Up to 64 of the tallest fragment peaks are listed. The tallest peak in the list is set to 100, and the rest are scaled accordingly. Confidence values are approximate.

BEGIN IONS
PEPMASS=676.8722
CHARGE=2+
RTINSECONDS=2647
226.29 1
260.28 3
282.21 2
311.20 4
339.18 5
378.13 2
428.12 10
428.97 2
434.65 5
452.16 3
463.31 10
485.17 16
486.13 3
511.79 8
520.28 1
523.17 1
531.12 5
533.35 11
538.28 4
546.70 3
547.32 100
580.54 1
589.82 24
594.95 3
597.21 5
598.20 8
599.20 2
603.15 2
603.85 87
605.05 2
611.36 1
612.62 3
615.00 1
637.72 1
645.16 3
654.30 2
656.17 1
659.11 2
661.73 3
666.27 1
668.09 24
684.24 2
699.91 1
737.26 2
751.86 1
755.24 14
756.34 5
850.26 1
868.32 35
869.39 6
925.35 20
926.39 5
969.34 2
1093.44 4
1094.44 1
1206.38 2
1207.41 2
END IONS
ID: (+229.16)-ETHSALGPALQ (confidence 99%)
Elemental formula: C56[13C]4H98N15[15N]O19
Theoretical neutral mass: 1351.7299 Da
Error: -0.0 ppm
Matched intensity: 77%
Bond coverage: 7 of 10
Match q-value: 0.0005
From protein: Protein transport protein Sec24B (SEC24B, O95487)
Location: 785-795
Species: Homo sapiens
Termini: one end was not made by the enzyme
Peak identities: 428.12 [y4]; 428.97 [y4 isotope]; 434.65 [b6++]; 463.31 [b7++]; 485.17 [y5]; 486.13 [y5 isotope]; 511.79 [b8++]; 547.32 [b9++]; 597.21 [b3]; 598.20 [y6]; 599.20 [y6 isotope]; 603.85 [b10++]; 668.09 [prec-H2O++]; 737.26 [b5-H2O]; 755.24 [b5]; 868.32 [b6]; 869.39 [b6 isotope]; 925.35 [b7]; 926.39 [b7 isotope]; 1093.44 [b9]; 1094.44 [b9 isotope]

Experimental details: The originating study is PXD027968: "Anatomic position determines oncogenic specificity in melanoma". Sample source (organism): Homo sapiens. Experimental condition: strain: WM3918; material: melanoma cells; genotype: CRKL overexpression; extract: anti-V5 immunoprecipitation; multiplexed groups: V5-tagged CRKL bait (6 replicates) and untagged CRKL control (5 replicates). Peptides were generated by digestion with trypsin. Precursors were fragmented using CID; instrument: Orbitrap Fusion Lumos. Fragment tolerance: 0.5 m/z.